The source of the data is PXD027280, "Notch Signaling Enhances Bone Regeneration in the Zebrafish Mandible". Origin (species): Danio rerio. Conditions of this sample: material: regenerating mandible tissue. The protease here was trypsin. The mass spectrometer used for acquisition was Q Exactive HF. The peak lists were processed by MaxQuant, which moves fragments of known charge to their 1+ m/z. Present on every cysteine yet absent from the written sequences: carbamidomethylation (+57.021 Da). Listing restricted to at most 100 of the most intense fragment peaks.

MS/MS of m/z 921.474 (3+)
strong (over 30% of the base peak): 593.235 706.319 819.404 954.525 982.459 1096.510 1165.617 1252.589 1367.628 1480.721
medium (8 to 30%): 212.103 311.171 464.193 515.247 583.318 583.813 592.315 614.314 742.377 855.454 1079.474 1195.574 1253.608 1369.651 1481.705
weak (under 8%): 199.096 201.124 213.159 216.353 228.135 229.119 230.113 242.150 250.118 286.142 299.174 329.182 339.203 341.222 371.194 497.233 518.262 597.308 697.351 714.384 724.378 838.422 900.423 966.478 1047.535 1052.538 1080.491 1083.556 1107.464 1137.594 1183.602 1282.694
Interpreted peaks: y3 +CER (464.193), y4 +E (593.235), y5 +I (706.319), y6 +L (819.404), y7 +Y (982.459), y8 +N (1096.510), y9 +V (1195.574), y10 +G (1252.589), y11 +D (1367.628), y12 +I (1480.721), b3 +LGQ (299.174), b5 +SE (515.247), b6 +V (614.314), b7 +Q (742.377), b8 +L (855.454), b9 +V (954.525), b12 +QTV (1282.694), y8-NH3 (1079.474), b5-H2O (497.233), b8-NH3 (838.422), b11-H2O (1165.617), internal TV (201.124), internal QT-H2O (212.103), internal LV (213.159), internal VQ (228.135), internal EV (229.119), internal QT (230.113), internal QL (242.150), internal IDG (286.142), internal VQT-H2O (311.171), internal VQT (329.182)
Proposed sequence: LGQSEVQLVQTVIDGVNYLIECER
ID confidence: confident
Matched intensity: 80%; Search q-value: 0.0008; Source protein: Creatine kinase U-type, mitochondrial (ckmt1, Q7ZUN7); Protein's organism: Danio rerio; Order not fixed by the main ion series: L1-Q3, S4-E5, Q10-V12, C22-R24